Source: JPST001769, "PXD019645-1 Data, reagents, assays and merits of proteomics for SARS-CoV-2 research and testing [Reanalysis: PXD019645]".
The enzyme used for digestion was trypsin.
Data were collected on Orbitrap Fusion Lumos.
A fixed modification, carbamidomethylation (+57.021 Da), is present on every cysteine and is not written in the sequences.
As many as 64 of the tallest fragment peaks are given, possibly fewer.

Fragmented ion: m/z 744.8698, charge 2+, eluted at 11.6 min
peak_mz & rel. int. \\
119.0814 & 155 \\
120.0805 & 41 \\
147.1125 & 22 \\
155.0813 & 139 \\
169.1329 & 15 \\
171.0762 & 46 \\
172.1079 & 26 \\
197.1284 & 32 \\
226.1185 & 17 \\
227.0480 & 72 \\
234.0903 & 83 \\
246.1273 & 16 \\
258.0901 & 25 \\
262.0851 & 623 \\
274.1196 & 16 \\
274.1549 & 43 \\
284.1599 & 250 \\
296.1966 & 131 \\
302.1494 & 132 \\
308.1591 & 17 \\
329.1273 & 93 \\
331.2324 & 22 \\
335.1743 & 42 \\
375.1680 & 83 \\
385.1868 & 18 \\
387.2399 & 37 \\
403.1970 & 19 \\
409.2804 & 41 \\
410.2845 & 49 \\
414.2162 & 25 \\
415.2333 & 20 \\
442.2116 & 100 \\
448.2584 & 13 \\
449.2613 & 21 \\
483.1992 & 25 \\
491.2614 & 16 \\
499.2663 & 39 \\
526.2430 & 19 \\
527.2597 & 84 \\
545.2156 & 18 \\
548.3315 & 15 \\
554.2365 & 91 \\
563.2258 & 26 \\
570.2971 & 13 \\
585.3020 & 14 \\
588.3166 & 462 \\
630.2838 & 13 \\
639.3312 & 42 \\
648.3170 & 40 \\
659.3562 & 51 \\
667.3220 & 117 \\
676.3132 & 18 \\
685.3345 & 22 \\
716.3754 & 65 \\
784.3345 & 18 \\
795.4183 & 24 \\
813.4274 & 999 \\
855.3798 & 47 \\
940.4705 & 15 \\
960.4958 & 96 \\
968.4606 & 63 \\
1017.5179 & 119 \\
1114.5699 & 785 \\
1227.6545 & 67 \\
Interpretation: TCLPGFPGAPCAIK
Probability: 99%
Modifications: only the fixed ones; Mass error: -1.0 ppm; Backbone bonds with an ion: 11 of 13; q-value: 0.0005; Neutral mass: 1487.725 Da
Ion assignments: y8 at 813.4274 | y11 at 1114.5699 | b2 at 262.0851 | y5 at 588.3166 | PG internal at 155.0813 | PGF internal at 302.1494 | y10 at 1017.5179 | PCAI internal at 442.2116 | y9 at 960.4958 | APC internal at 329.1273 | PGAPCA internal at 554.2365 | PGFPGA internal at 527.2597 | a2 at 234.0903 | b3 at 375.1680 | y12 at 1227.6545 | y7 at 716.3754 | y6 at 659.3562 | imm F at 120.0805 | a6 at 648.3170 | PC internal at 258.0901 | PGAPC internal at 483.1992 | y3 at 331.2324 | y1 at 147.1125 | LPGF internal at 415.2333 | b6 at 676.3132 | PGA internal at 226.1185 | y4 at 491.2614 | CL-CO internal at 246.1273 | CL internal at 274.1196